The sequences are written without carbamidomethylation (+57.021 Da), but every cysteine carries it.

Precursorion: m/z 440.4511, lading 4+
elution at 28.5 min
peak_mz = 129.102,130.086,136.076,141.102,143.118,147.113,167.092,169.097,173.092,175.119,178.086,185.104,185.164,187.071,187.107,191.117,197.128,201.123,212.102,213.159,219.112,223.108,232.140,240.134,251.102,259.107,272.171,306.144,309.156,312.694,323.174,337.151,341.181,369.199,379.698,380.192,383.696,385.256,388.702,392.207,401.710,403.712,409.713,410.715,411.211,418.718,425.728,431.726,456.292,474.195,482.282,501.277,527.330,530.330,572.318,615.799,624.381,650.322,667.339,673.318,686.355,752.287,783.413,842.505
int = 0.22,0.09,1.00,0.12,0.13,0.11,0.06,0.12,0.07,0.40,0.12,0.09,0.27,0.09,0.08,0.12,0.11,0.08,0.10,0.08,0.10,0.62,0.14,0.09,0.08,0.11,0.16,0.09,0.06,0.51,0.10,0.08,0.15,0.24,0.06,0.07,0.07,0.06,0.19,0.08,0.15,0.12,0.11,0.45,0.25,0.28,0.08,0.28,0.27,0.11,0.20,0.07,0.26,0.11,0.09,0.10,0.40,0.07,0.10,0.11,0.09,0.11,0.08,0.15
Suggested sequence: SYYDSRDDFQLHGR (high)
Chemical formula: C76H107N23O26
Matched intensity: 29%
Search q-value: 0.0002
Protein's organism: Phaeodactylum tricornutum
Observed mass: 1757.775 Da
Order not fixed by the main ion series: S1-Y2, S5-Q10
Identified fragments: imm(Y) at 136.076, y1+ at 175.119, y3++ at 185.104, a2+ at 223.108, y2+ at 232.140, b2+ at 251.102, y3+ at 369.199, int(DSRD) at 474.195, y4+ at 482.282, y10++ at 615.799, y11++ at 673.318

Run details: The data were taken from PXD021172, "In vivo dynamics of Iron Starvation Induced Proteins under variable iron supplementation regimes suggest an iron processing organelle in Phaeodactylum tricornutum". The sample was taken from Phaeodactylum tricornutum. Experimental condition: material: cells. Proteins were subjected to digestion with trypsin. These spectra were measured on Q Exactive Plus.